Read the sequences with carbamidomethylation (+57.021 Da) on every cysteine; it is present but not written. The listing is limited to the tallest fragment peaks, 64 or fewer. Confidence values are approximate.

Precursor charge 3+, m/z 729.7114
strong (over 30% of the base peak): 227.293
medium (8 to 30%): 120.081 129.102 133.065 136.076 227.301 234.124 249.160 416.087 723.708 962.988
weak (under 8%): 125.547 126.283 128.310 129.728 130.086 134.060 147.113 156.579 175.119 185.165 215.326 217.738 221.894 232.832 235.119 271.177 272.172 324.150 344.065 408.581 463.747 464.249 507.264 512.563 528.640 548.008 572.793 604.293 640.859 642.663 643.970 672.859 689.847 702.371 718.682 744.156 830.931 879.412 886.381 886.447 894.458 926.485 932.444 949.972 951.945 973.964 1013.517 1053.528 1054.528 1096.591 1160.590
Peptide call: IGTQQDSIAIFSPTHGM[Oxidation]VIR
Confidence: 0.90
Alternatives: nothing close
Modified residues: oxidation on M17
Chemical formula: C95H155N27O30S
Theoretical neutral mass: 2186.1154 Da
Mass error: -1.4 ppm
Bonds covered: 6 of 19
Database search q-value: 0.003
Species: Homo sapiens
Order not fixed by the main ion series: I1-Q4, Q5-I8, A9-I10, P13-I19
Peak labels: y1 = 175.12, y8 = 926.49, y8 2+ = 463.75, y9 = 1013.52, y9 2+ = 507.26, y10 = 1160.59, y12 2+ = 672.86, y16 2+ = 894.46, y2-NH3 = 271.18, y10-CH4SO = 1096.59, y12-CH4SO 2+ = 640.86, y17-NH3 2+ = 949.97, parent-H2O 3+ = 723.71, F immonium = 120.08, y8 2+ M+1 = 464.25

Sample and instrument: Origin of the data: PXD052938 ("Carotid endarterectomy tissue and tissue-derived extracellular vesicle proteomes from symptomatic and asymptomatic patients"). This sample is of Homo sapiens origin. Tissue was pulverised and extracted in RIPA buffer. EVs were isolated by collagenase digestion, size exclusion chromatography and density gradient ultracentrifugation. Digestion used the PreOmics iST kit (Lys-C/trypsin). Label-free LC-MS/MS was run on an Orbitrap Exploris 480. Enzyme: trypsin. Note that the data were acquired on Orbitrap Exploris 480 with HCD fragmentation.